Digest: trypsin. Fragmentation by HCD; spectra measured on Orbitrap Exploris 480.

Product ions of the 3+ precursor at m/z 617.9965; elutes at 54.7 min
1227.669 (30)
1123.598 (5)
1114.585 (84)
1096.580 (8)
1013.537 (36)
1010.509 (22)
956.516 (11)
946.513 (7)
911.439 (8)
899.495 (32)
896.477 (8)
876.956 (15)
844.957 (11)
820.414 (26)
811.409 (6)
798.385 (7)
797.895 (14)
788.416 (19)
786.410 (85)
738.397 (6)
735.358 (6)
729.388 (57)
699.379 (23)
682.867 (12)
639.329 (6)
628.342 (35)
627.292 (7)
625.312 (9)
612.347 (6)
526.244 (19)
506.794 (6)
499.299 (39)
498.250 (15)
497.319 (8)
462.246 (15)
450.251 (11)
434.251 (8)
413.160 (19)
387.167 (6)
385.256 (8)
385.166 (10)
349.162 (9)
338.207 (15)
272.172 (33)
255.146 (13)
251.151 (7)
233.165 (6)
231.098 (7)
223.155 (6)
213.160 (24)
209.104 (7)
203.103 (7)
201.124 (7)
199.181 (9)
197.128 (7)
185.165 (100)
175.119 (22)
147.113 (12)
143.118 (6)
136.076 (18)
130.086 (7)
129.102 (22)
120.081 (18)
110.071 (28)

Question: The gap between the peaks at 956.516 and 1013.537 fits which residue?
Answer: A residue mass of 57.021, that of glycine (G), matches the observed gap of 57.021.

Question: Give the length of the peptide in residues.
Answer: The peptide has 18 residues.

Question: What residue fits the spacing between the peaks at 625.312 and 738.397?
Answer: The observed gap, 113.085, agrees with the residue mass of leucine or isoleucine (L/I), 113.084.

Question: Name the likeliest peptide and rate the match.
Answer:
#1 VLGM[Oxidation]AHITGGGLTENIPR	99%

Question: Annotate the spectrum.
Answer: immonium H at 110.071, y(1) at 175.119, a(2) at 185.165, int(TE-CO) at 203.103, int(AH) at 209.104, b(2) at 213.160, int(HI-CO) at 223.155, int(TE) at 231.098, int(HI) at 251.151, y(2)-NH3 at 255.146, y(2) at 272.172, y(3) at 385.256, int(GM[Oxidation]AH) at 413.160, y(8)++ at 450.251, y(4) at 499.299, b(6) at 625.312, y(5) at 628.342, y(13)++ at 682.867, y(6) at 729.388, b(7) at 738.397, y(16)-CH4SO++ at 788.416, y(16)-H2O++ at 811.409, y(16)++ at 820.414, y(17)-CH4SO++ at 844.957, y(17)++ at 876.956, y(8) at 899.495, b(11)-CH4SO at 946.513, y(9) at 956.516, b(11) at 1010.509, y(10) at 1013.537, y(11)-H2O at 1096.580, y(11) at 1114.585, b(12) at 1123.598, y(12) at 1227.669

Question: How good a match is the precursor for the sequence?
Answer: Calculation gives m/z 617.9964, hence an error of +0.2 ppm.

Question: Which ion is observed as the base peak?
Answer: The annotation at m/z 185.165 is a(2), which stands for the first 2 residues (VL), charge 1+, minus CO.

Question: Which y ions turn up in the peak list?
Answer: y1, y2, y3, y4, y5, y6, y8, y9, y10, y11, y12, y13, y16 and y17.

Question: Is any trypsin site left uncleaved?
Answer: Missed cleavages: none.